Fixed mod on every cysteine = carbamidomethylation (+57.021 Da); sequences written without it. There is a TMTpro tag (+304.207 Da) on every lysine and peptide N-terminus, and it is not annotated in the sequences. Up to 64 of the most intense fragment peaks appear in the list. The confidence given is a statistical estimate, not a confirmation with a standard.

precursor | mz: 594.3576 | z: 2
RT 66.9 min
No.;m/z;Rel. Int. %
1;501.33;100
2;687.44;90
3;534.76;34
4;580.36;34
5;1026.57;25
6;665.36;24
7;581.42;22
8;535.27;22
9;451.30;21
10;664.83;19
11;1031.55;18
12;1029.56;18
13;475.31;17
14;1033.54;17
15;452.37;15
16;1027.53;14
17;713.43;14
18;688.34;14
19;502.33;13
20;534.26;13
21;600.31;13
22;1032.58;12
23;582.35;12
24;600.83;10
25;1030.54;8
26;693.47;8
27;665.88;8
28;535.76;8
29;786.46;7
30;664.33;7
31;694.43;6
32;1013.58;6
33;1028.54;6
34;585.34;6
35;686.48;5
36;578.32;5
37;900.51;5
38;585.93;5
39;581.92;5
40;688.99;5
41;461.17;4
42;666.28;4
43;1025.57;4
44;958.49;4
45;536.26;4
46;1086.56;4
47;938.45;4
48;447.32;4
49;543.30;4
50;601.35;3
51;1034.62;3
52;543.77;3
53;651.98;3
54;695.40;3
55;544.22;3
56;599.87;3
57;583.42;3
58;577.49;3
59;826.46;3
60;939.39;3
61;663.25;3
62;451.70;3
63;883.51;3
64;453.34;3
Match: GLPDVNLR
Reliability: 0.99
Mods: only the fixed ones
Elemental formula: C46[13C]7H91N13[15N]2O15
Precursor mass error: +1.0 ppm
Matched intensity: 36%
Bond coverage: 6 of 7
Peak assignments: a2+ = 447.32; b2+ = 475.31; y4+ = 501.33; y4+ M+1 = 502.33; b4+ = 687.44; b4+ M+1 = 688.34; y6+ = 713.43; b5+ = 786.46; y7+ = 826.46; b6-NH3+ = 883.51; b6+ = 900.51; b7+ = 1013.58

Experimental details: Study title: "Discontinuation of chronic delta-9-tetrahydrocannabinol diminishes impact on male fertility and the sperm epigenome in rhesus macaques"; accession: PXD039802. This one is from Macaca mulatta. Adult male rhesus macaques consumed daily THC edibles with stepwise dose increases, then stopped THC; each animal served as its own control. Seminal fluid was sampled before THC, at moderate and heavy THC doses, and after discontinuation, and compared by TMT quantitative proteomics. The sample: run type: fraction series; material: seminal fluid; mixed conditions: pre-THC, moderate THC, heavy THC and post-discontinuation samples plus pooled reference. Cleavage enzyme: trypsin. The data come from Orbitrap Fusion. Fragment masses are of low resolution, good to about 0.5 m/z.